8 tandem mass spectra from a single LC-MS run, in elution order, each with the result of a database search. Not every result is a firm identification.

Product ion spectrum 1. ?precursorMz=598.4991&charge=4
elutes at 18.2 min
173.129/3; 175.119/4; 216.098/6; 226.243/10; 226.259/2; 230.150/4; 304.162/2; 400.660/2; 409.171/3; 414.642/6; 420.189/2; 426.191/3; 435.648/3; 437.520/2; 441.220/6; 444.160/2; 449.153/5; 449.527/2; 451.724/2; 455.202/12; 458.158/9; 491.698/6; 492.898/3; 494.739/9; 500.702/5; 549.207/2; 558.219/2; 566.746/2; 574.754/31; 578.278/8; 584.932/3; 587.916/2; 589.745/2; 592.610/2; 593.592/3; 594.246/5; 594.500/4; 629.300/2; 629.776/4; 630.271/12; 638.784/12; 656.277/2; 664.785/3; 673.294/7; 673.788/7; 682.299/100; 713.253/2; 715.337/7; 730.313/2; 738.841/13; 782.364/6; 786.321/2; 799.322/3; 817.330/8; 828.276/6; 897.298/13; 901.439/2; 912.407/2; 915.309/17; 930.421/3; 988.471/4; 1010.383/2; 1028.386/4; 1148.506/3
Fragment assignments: [(175.119, "y_1"), (216.098, "internal-SQ"), (230.150, "b_2"), (304.162, "y_2"), (409.171, "b_8-H3PO4^2+"), (414.642, "b_7^2+"), (426.191, "y_10^3+"), (441.220, "y_3"), (449.153, "b_8-H2O^2+"), (455.202, "y_11^3+"), (458.158, "b_8^2+"), (492.898, "y_12^3+"), (494.739, "y_8^2+"), (549.207, "b_10-H2O^2+"), (558.219, "b_10^2+"), (574.754, "y_9^2+"), (578.278, "y_4"), (594.246, "p-NH3^4+"), (594.500, "p-NH3^4+ 13C"), (629.776, "y_10-H2O^2+"), (630.271, "y_10-NH3^2+"), (638.784, "y_10^2+"), (673.294, "y_11-H2O^2+"), (673.788, "y_11-NH3^2+"), (682.299, "y_11^2+"), (713.253, "b_6"), (715.337, "y_5"), (738.841, "y_12^2+"), (782.364, "y_13^2+"), (817.330, "b_8-H3PO4"), (828.276, "b_7"), (897.298, "b_8-H2O"), (901.439, "y_7"), (915.309, "b_8"), (930.421, "b_9-H3PO4"), (988.471, "y_8"), (1010.383, "b_9-H2O"), (1028.386, "b_9"), (1148.506, "y_9")]
Call: TKS[Phospho]SDNDSISQC[Carbamidomethyl]SSVHHHER
Confidence in the match: 0.50
Close rivals: TKSS[Phospho]DNDSISQC[Carbamidomethyl]SSVHHHER 0.50

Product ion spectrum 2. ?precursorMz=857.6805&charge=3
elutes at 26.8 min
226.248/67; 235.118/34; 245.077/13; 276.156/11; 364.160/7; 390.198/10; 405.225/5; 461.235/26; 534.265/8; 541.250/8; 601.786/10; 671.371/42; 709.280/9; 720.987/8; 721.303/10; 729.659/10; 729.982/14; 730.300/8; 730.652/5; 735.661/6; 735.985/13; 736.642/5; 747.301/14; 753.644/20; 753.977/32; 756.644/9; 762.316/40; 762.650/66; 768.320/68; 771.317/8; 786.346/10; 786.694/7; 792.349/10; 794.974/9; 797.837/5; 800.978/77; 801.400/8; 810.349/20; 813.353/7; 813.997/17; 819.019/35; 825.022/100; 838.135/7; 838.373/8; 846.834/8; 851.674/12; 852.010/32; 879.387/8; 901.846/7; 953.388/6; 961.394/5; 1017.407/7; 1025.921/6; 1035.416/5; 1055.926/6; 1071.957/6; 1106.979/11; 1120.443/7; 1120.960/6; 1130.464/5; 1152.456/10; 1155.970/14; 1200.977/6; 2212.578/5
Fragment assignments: [(276.156, "y_2"), (364.160, "internal-PHE"), (390.198, "y_3"), (405.225, "b_4"), (461.235, "y_4"), (534.265, "b_5"), (541.250, "y_9^2+"), (671.371, "y_6"), (709.280, "internal-PHETED"), (797.837, "y_14-H3PO4^2+"), (800.978, "y_20^3+"), (825.022, "p-H3PO4^3+"), (838.373, "y_7"), (846.834, "y_14^2+"), (851.674, "p-H2O^3+"), (852.010, "p-NH3^3+"), (879.387, "b_8"), (901.846, "b_16-H3PO4^2+"), (953.388, "y_8"), (1200.977, "y_20^2+")]
Call: VAPHETEDNNTS[Phospho]DKDS[Phospho]PIANEK
Confidence in the match: 0.70
Close rivals: VAPHETEDNNT[Phospho]SDKDS[Phospho]PIANEK 0.30

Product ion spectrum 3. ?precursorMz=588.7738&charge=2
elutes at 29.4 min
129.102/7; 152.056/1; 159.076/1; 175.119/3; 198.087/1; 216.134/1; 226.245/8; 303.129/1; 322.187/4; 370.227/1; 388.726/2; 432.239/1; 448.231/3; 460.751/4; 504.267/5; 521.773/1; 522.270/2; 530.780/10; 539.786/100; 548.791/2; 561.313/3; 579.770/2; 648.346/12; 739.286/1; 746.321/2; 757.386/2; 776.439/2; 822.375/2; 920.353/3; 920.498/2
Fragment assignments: [(159.076, "b_2"), (175.119, "y_1"), (198.087, "b_3-H2O"), (216.134, "internal-SK"), (303.129, "b_4"), (322.187, "y_2"), (388.726, "y_7-H3PO4^2+"), (432.239, "y_8-H3PO4^2+"), (448.231, "y_4-H3PO4"), (460.751, "y_9-H3PO4^2+"), (504.267, "y_10-H3PO4^2+"), (539.786, "p-H3PO4^2+"), (561.313, "y_5-H3PO4"), (579.770, "p-H2O^2+"), (648.346, "y_6-H3PO4"), (746.321, "y_6"), (757.386, "b_9-H3PO4"), (776.439, "y_7-H3PO4"), (920.498, "y_9-H3PO4")]
Call: ASGSKSLGS[Phospho]FR
Confidence in the match: 0.90
Close rivals: ASGSKS[Phospho]LGSFR 0.05
Modified residues: phosphorylation on S9 | Error: -0.5 ppm | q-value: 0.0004 | Residues whose order the peaks leave open: A1-S2, G3-S4, S6-S9

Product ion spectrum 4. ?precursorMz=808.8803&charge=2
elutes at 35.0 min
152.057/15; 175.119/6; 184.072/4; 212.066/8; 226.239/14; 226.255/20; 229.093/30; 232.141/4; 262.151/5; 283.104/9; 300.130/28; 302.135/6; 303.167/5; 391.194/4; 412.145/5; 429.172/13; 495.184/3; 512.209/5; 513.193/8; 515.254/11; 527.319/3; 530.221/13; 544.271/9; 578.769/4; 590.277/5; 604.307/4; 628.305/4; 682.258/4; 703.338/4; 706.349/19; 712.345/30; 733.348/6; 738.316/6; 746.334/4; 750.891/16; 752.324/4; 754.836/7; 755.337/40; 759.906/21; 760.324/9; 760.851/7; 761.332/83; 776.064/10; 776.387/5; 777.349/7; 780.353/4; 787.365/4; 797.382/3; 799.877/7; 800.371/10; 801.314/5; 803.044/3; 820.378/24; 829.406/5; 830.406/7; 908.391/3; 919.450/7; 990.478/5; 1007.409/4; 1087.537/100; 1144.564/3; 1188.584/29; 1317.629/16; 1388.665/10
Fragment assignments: [(175.119, "y_1"), (212.066, "b_2-NH3"), (229.093, "b_2"), (262.151, "y_2"), (283.104, "b_3-NH3"), (300.130, "b_3"), (302.135, "internal-AET"), (391.194, "y_3"), (412.145, "b_4-NH3"), (429.172, "b_4"), (512.209, "b_5-H2O"), (513.193, "b_5-NH3"), (530.221, "b_5"), (544.271, "y_10^2+"), (604.307, "y_5"), (733.348, "y_6"), (780.353, "b_8-NH3"), (797.382, "b_8"), (799.877, "p-H2O^2+"), (800.371, "p-NH3^2+"), (820.378, "y_7"), (919.450, "y_8"), (990.478, "y_9"), (1087.537, "y_10"), (1188.584, "y_11"), (1317.629, "y_12"), (1388.665, "y_13")]
Call: NNAETPAVSENVESR
Confidence in the match: 0.99
Close rivals: n/a
Modified residues: none | Error: +1.4 ppm | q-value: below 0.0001 | Residues whose order the peaks leave open: N11-V12

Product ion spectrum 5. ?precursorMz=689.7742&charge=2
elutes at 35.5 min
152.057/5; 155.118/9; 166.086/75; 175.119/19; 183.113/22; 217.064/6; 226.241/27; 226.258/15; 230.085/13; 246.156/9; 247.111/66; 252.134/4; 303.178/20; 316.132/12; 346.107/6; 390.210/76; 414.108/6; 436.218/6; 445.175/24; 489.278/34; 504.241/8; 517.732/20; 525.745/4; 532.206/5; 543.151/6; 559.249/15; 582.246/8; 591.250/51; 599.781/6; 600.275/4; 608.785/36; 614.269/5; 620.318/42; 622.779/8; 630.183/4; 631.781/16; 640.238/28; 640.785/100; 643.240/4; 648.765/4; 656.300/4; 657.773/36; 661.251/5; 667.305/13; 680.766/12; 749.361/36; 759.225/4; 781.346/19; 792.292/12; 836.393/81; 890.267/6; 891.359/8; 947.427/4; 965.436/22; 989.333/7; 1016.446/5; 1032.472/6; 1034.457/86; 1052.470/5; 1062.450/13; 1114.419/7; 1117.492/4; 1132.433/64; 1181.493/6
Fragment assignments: [(175.119, "y_1"), (183.113, "b_2-CH4SO"), (246.156, "y_2"), (247.111, "b_2"), (303.178, "y_3"), (316.132, "b_3-H3PO4"), (390.210, "y_4"), (414.108, "b_3"), (445.175, "b_4-H3PO4"), (489.278, "y_5"), (517.732, "y_10-H3PO4^2+"), (532.206, "b_5-H3PO4"), (543.151, "b_4"), (591.250, "y_11-H3PO4^2+"), (620.318, "y_6"), (630.183, "b_5"), (640.238, "y_11^2+"), (640.785, "p-H3PO4^2+"), (657.773, "p-CH4SO^2+"), (661.251, "b_6-H3PO4"), (680.766, "p-H2O^2+"), (749.361, "y_7"), (759.225, "b_6"), (792.292, "b_7-H3PO4"), (836.393, "y_8"), (890.267, "b_7"), (891.359, "b_8-H3PO4"), (947.427, "y_9-H2O"), (965.436, "y_9"), (989.333, "b_8"), (1034.457, "y_10-H3PO4"), (1114.419, "y_10-H2O"), (1132.433, "y_10"), (1181.493, "y_11-H3PO4")]
Call: VM[Oxidation]S[Phospho]ESEMVSGAR
Confidence in the match: 0.99
Close rivals: n/a
Modified residues: oxidation on M2 and phosphorylation on S3 | Error: +2.4 ppm | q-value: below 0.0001 | Residues whose order the peaks leave open: none

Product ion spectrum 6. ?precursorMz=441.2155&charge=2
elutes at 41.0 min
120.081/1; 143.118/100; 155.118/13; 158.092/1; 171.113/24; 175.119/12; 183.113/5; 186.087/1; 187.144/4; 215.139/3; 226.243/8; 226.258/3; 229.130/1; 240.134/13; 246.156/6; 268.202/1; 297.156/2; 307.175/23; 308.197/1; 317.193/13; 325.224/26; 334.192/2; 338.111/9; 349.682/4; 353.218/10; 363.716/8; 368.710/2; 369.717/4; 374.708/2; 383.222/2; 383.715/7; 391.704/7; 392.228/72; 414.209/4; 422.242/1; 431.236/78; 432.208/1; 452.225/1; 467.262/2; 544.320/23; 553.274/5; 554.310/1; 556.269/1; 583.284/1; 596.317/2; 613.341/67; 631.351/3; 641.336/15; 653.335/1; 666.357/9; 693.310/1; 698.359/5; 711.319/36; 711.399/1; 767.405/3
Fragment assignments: [(143.118, "a_2"), (158.092, "y_1-NH3"), (171.113, "b_2"), (175.119, "y_1"), (186.087, "internal-NA"), (229.130, "y_2-NH3"), (240.134, "b_3-H3PO4"), (246.156, "y_2"), (307.175, "y_6-H3PO4^2+"), (317.193, "y_3"), (338.111, "b_3"), (353.218, "b_4-H3PO4"), (363.716, "y_7-H3PO4^2+"), (392.228, "p-H3PO4^2+"), (414.209, "y_4-NH3"), (431.236, "y_4"), (432.208, "p-H2O^2+"), (467.262, "b_5-H3PO4"), (544.320, "y_5"), (613.341, "y_6-H3PO4"), (693.310, "y_6-H2O"), (711.319, "y_6")]
Call: GIS[Phospho]INAAR
Confidence in the match: 0.99
Close rivals: n/a
Modified residues: phosphorylation on S3 | Error: -0.4 ppm | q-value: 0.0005 | From protein: V-type proton ATPase subunit D (VHA-D, Q9XGM1) | Species: Arabidopsis thaliana | Residues whose order the peaks leave open: G1-I2

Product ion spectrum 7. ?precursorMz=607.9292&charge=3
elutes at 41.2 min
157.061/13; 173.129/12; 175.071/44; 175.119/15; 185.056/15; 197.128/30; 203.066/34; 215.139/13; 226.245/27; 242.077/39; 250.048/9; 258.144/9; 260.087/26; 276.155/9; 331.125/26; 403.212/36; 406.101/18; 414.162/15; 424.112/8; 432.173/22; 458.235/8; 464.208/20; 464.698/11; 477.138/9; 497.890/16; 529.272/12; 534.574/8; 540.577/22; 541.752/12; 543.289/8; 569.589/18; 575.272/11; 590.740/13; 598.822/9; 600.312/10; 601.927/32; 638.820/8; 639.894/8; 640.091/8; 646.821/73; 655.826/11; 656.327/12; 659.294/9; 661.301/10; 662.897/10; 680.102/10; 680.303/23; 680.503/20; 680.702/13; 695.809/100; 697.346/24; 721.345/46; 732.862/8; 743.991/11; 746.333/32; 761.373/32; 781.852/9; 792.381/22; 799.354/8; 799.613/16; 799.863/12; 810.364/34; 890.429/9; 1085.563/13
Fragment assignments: [(175.071, "a_2"), (175.119, "y_1"), (185.056, "b_2-H2O"), (203.066, "b_2"), (242.077, "b_3-H2O"), (260.087, "b_3"), (331.125, "b_4"), (403.212, "y_3"), (414.162, "b_5-H2O"), (432.173, "b_5"), (464.698, "y_7^2+"), (540.577, "y_14^3+"), (541.752, "y_9-H3PO4^2+"), (569.589, "y_15^3+"), (575.272, "p-H3PO4^3+"), (590.740, "y_9^2+"), (601.927, "p-H2O^3+"), (646.821, "y_11-H3PO4^2+"), (661.301, "b_13-H3PO4^2+"), (695.809, "y_11^2+"), (697.346, "y_12-H3PO4^2+"), (732.862, "y_13-H3PO4^2+"), (746.333, "y_12^2+"), (761.373, "y_14-H3PO4^2+"), (781.852, "y_13^2+"), (810.364, "y_14^2+")]
Call: DSGATPIHDGMRT[Phospho]PMR
Confidence in the match: 0.99
Close rivals: n/a
Modified residues: phosphorylation on T13 | Error: -2.3 ppm | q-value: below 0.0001 | From protein: Putative transcription elongation factor SPT5 homolog 1 (At4g08350, Q9STN3) | Species: Arabidopsis thaliana | Residues whose order the peaks leave open: P6-I7, H8-D9, G10-T13, P14-M15

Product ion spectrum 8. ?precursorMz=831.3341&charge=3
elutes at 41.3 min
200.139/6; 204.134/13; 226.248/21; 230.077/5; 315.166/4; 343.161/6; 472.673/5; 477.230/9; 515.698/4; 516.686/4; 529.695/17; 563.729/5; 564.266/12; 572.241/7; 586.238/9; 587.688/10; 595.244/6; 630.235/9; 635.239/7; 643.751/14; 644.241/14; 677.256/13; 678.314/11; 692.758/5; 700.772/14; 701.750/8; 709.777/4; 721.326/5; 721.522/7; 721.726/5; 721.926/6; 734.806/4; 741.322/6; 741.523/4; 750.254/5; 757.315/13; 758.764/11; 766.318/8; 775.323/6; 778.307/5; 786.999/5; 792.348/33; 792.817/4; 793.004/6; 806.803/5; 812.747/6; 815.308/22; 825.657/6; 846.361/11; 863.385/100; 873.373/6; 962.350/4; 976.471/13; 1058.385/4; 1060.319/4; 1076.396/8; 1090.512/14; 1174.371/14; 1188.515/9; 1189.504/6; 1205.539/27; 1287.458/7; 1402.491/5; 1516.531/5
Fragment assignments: [(204.134, "y_2"), (230.077, "internal-DN"), (315.166, "y_3-H2O"), (343.161, "internal-DNI"), (477.230, "y_5"), (564.266, "y_6"), (587.688, "b_9^2+"), (595.244, "b_10-H3PO4^2+"), (677.256, "b_5"), (701.750, "b_11^2+"), (709.777, "b_12-H3PO4^2+"), (750.254, "b_12-NH3^2+"), (758.764, "b_12^2+"), (766.318, "b_13-H3PO4^2+"), (775.323, "y_8-NH3"), (778.307, "b_6"), (792.348, "y_8"), (806.803, "b_13-NH3^2+"), (815.308, "b_13^2+"), (825.657, "p-NH3^3+"), (846.361, "y_9-NH3"), (863.385, "y_9"), (962.350, "b_8-H3PO4"), (976.471, "y_10"), (1060.319, "b_8"), (1076.396, "b_9-H3PO4"), (1090.512, "y_11"), (1174.371, "b_9"), (1188.515, "y_12-NH3"), (1205.539, "y_12"), (1287.458, "b_10"), (1402.491, "b_11"), (1516.531, "b_12")]
Call: M[Oxidation]DREETS[Phospho]DNIDNIANNSGSEGK
Confidence in the match: 0.90
Close rivals: M[Oxidation]DREET[Phospho]SDNIDNIANNSGSEGK 0.05
Modified residues: oxidation on M1 and phosphorylation on S7 | Error: -0.1 ppm | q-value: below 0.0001 | From protein: AT-hook motif nuclear-localized protein 24 (AHL24, O49662) | Species: Arabidopsis thaliana | Residues whose order the peaks leave open: M1-E5, S7-D8, G18-E20, G21-K22

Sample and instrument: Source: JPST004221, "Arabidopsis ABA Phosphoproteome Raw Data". This sample is of Arabidopsis thaliana origin. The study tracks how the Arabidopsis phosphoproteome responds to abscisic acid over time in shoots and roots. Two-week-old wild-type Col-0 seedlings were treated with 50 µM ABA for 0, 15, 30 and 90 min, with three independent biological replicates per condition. The sample: strain: Col-0; genotype: wild type; material: root; treatment: abscisic acid (ABA); dose: 50 µM; time: 0 min; extract: phosphopeptide enrichment (HAMMOC). Enzyme: trypsin. Instrument = Q Exactive; fragmentation = HCD.